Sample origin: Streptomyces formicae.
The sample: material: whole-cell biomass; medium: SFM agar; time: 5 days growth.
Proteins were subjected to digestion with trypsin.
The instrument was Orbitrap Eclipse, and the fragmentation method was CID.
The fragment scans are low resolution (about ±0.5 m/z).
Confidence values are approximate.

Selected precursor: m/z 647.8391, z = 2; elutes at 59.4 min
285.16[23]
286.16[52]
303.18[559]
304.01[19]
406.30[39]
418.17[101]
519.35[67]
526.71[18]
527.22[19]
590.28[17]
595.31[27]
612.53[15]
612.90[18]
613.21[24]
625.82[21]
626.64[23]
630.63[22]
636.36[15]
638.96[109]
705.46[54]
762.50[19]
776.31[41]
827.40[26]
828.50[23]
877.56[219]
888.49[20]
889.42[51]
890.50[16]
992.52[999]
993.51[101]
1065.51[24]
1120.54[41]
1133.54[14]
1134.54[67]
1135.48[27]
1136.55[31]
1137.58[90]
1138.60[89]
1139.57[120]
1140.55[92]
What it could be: {"(+304.21)-TIWGDDQR": "almost certain"}
Mods: a TMTpro tag on the N-terminus
Elemental formula: C50[13C]7H88N14[15N]2O18
Mass error: -0.1 ppm
Share of listed intensity explained: 74%
Bond coverage: 7 of 7
Matched peaks:
303.18,y2 +QR
418.17,y3 +D
776.31,y6 +WGD
889.42,y7 +I
406.30,b1 +(+304.21)-T
519.35,b2 +I
705.46,b3 +W
762.50,b4 +G
877.56,b5 +D
992.52,b6 +D
1120.54,b7 +Q
285.16,y2-18
286.16,y2-17
638.96,precursor-18^2
890.50,y7 13C
993.51,b6 13C